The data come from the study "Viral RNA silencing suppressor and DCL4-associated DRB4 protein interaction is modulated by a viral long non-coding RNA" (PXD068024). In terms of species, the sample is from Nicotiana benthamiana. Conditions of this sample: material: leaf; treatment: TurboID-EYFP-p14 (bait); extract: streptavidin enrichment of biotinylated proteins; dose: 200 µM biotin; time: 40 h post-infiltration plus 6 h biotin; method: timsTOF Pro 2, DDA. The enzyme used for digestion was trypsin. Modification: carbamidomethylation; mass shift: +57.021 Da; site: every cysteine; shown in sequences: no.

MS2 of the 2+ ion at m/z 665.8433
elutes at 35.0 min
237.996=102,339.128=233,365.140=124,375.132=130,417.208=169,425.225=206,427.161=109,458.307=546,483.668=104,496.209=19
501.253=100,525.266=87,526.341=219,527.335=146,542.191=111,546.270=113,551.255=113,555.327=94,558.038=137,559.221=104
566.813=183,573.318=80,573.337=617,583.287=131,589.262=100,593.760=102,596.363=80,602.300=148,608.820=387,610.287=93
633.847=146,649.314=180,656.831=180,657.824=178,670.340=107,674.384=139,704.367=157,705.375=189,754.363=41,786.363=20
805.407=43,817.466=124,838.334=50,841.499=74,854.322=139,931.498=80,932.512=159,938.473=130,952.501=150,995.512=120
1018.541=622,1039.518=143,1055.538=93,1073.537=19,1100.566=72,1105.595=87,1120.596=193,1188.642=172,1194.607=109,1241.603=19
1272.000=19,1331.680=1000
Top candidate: NPTSNIMDGLLR, probability 0.99
PTMs: none; Chemical formula: C55H95N17O19S; Precursor mass error: +0.7 ppm; Backbone bonds with an ion: 7 of 11; Neutral mass: 1329.672 Da
Ions assigned:
458.31,y4
573.34,y5
704.37,y6
817.47,y7
931.50,y8
1018.54,y9
608.82,y11^2
555.33,y5-H2O
501.25,y9-NH3^2
496.21,b5-H2O
610.29,b6-NH3
656.83,parent-H2O^2